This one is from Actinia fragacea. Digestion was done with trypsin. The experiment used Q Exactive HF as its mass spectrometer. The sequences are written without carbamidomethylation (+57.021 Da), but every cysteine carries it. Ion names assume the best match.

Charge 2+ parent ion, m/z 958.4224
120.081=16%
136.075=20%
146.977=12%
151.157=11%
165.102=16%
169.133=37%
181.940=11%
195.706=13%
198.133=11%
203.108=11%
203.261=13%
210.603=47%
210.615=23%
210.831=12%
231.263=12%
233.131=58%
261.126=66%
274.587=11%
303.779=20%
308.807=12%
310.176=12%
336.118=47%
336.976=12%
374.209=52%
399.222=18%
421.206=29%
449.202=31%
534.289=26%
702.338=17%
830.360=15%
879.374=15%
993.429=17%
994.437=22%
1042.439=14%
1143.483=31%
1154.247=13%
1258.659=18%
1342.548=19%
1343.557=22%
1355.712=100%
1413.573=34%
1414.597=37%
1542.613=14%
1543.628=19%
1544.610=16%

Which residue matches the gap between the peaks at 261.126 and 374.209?
The residue matching the gap of 113.083 is leucine or isoleucine (L/I), residue mass 113.084.

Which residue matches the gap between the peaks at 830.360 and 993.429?
The gap equals 163.069 and corresponds to tyrosine (Y), which has a residue mass of 163.063.

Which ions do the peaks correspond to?
310.176 y2
830.360 y6
993.429 y7
1342.548 y10
1413.573 y11
1542.613 y12
261.126 b2
374.209 b3
233.131 a2
120.081 immonium F
136.075 immonium Y
1343.557 y10 13C
1543.628 y12 13C

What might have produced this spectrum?
M(ox)LLEASDFYENNYYK
Probability: 99%